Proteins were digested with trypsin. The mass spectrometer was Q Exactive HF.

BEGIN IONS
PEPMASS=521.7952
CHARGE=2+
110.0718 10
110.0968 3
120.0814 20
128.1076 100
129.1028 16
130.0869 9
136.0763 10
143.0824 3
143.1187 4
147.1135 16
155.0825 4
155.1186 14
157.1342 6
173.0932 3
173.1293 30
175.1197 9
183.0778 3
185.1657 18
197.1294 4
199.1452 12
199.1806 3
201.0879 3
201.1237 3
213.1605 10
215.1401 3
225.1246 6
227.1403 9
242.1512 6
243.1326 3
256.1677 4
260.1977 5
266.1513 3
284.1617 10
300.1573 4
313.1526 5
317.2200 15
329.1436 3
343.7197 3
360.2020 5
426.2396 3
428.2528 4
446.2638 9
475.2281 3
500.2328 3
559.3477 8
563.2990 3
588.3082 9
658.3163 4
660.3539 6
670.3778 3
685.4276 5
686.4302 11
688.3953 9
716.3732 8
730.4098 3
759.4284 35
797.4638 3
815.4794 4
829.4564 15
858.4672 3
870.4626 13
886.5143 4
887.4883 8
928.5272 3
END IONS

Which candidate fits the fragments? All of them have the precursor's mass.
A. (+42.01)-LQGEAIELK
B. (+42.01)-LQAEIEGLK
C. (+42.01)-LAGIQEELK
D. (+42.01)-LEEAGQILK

(+42.01)-LQAEIEGLK, choice B. Matching b and y ions: 5 for A, 9 for B, 6 for C and 3 for D.

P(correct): 90%
Annotation:
128.1076  a1
129.1028  y1-H2O
130.0869  y1-NH3
147.1135  y1
173.0932  internal AE-CO
183.0778  internal AE-H2O
201.0879  internal AE
256.1677  a2
260.1977  y2
266.1513  b2-H2O
284.1617  b2
300.1573  internal IEG
317.2200  y3
428.2528  y4-H2O
446.2638  y4
559.3477  y5
670.3778  y6-H2O
688.3953  y6
759.4284  y7
870.4626  y8-NH3
887.4883  y8